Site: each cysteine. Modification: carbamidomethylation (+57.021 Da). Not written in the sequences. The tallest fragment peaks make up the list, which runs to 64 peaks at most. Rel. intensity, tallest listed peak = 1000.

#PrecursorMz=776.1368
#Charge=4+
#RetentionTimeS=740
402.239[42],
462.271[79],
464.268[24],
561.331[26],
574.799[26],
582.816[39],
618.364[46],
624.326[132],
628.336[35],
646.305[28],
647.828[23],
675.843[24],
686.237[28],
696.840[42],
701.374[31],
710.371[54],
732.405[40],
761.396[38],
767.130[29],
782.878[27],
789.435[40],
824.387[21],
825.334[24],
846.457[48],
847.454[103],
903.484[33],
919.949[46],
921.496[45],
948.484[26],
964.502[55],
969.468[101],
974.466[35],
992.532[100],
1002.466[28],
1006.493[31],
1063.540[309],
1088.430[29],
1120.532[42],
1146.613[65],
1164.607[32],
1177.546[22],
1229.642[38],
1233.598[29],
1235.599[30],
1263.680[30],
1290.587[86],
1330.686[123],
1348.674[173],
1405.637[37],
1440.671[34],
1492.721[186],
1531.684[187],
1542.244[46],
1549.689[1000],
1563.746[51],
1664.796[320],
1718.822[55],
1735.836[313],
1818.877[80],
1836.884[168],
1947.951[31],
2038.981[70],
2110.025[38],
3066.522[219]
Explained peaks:
y4: 402.239
y6 +PE: 628.336
y11: 1233.598
y14 +TTG: 1492.721
y15 +A: 1563.746
y16 +T: 1664.796
y17 +A: 1735.836
y18 +T: 1836.884
y19^2+ +T: 969.468
y20 +T: 2038.981
y21 +A: 2110.025
y25^2+: 1235.599
b4: 464.268
b9: 921.496
b10 +A: 992.532
b12 +AT: 1164.607
b12^2+: 582.816
y16-17^2+: 824.387
y17-17: 1718.822
y18-18: 1818.877
b9-18: 903.484
b12-18: 1146.613
b13-18^2+: 624.326
b15-18^2+: 710.371
b16-17^2+: 761.396
Proposed peptides:
* VQVHPATSTAATTTATATTGNSM(+15.99)EKPEPASK, near certain, 99%
Modified residues: oxidation on M23
Molecular formula: C128H213N37O50S
Calculated mass: 3100.4983 Da
Precursor mass error: +6.4 ppm
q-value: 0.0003
Species: Mus musculus
Order taken from the database: V1-H4, P5-A6, T7-T9, T18-G20, N21-K25, P26-E27, P28-K31

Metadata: Taxon: Mus musculus. Experimental condition: extract: SDS-PAGE lane, in-gel tryptic digest. Proteolysis was carried out with trypsin. Acquisition instrument: timsTOF Pro.